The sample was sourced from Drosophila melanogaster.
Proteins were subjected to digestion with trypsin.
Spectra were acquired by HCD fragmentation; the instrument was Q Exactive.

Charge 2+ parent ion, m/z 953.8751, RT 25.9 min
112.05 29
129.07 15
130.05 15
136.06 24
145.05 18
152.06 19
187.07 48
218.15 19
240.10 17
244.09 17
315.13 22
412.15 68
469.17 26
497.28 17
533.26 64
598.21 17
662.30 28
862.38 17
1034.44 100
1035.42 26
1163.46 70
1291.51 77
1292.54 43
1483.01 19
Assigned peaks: internal-GA 129.07, b2 187.07, y2 218.15, b3-H2O 240.10, internal-AGD 244.09, b4 315.13, b5-H2O 412.15, b6-H2O 469.17, y5 533.26, b7-H2O 598.21, y6 662.30, y8 862.38, y10 1034.44, y11 1163.46, y13 1291.51
Interpretation: EGAGDGEGAEGDEAEGEEAK
ID confidence: fairly high, 90%
PTMs: none | Calculated mass: 1905.7348 Da | Error: +0.4 ppm | Observed mass: 1905.736 Da | Order taken from the database: E1-G2, A3-G4, D5-E7, G8-A9, G11-D12, E13-A14, G16-E18, A19-K20